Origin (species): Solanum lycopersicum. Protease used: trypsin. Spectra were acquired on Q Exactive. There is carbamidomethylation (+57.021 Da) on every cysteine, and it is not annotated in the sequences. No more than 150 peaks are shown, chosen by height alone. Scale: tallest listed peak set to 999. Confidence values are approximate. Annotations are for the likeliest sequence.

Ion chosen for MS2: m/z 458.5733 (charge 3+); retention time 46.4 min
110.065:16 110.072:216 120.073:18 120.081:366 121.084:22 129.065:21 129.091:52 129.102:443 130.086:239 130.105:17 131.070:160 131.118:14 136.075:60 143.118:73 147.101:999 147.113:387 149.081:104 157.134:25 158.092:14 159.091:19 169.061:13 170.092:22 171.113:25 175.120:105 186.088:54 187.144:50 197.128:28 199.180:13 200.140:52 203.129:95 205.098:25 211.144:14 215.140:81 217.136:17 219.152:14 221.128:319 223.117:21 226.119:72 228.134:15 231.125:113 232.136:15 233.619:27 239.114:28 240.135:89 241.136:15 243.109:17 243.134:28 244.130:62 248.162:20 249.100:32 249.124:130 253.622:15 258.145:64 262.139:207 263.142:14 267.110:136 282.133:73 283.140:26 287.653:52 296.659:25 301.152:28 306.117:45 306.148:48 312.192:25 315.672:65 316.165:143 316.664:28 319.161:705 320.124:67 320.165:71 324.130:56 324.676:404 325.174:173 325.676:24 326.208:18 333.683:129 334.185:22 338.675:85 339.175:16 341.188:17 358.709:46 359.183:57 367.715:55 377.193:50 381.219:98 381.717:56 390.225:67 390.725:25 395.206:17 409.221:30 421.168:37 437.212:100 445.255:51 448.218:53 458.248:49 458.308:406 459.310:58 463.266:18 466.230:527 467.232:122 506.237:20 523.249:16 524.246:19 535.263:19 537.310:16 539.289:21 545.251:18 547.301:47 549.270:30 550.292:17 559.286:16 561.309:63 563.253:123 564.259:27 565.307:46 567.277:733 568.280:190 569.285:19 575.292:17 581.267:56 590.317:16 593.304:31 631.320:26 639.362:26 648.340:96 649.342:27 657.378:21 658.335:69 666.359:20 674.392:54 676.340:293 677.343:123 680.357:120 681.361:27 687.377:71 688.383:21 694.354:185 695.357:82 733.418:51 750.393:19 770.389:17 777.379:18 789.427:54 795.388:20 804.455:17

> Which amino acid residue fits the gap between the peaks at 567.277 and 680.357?
Gap 113.080: leucine or isoleucine (L/I), residue mass 113.084.

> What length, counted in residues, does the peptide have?
Number of residues: 12.

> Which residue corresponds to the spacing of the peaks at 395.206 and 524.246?
Between the peaks lies a gap of 129.040, matching glutamate (E), for which the residue mass is 129.043.

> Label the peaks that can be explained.
- y1, 147.11
- y2, 262.14
- y3, 319.16
- y4, 466.23
- y4^2+, 233.62
- y5, 567.28
- y6, 680.36
- b2, 258.15
- b3, 395.21
- b4, 524.25
- b5, 581.27
- b6, 694.35
- y1-H2O, 129.10
- y1-NH3, 130.09
- y2-H2O, 244.13
- y3-H2O, 301.15
- y4-H2O, 448.22
- y5-H2O, 549.27
- b2-H2O, 240.14
- b3-H2O, 377.19
- b4-H2O, 506.24
- b4-H2O^2+, 253.62
- b5-H2O, 563.25
- b5-H2O^2+, 282.13
- b6-H2O, 676.34
- b6-H2O^2+, 338.68
- b7-H2O, 789.43
- a6, 666.36
- GL-CO internal, 143.12
- GL internal, 171.11
- IT-CO internal, 187.14
- IT-H2O internal, 197.13
- FG internal, 205.10
- IT internal, 215.14
- TF-CO internal, 221.13
- HE-CO internal, 239.11
- HE-H2O internal, 249.10
- TF internal, 249.12
- HE internal, 267.11
- HEG-H2O internal, 306.12
- FGD internal, 320.12
- HEG internal, 324.13
- HEGL internal, 437.21
- imm H, 110.07
- imm F, 120.08
- imm F isotope, 121.08
- y1-H2O isotope, 130.11
- b2-H2O isotope, 241.14
- y2 isotope, 263.14
- y3 isotope, 320.17
- b6-H2O^2+ isotope, 339.18
- y4 isotope, 467.23
- b5-H2O isotope, 564.26
- y5 isotope, 568.28
- y5 2nd isotope, 569.29
- b6-H2O isotope, 677.34
- y6 isotope, 681.36
- b6 isotope, 695.36

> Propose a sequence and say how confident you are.
EKHEGLITFGDK
Confidence: 0.99

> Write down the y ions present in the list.
y1, y2, y3, y4, y5 and y6.

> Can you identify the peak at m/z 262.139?
The ion y2 gives the peak at m/z 262.139; it corresponds to the last 2 residues (DK), charge 1+.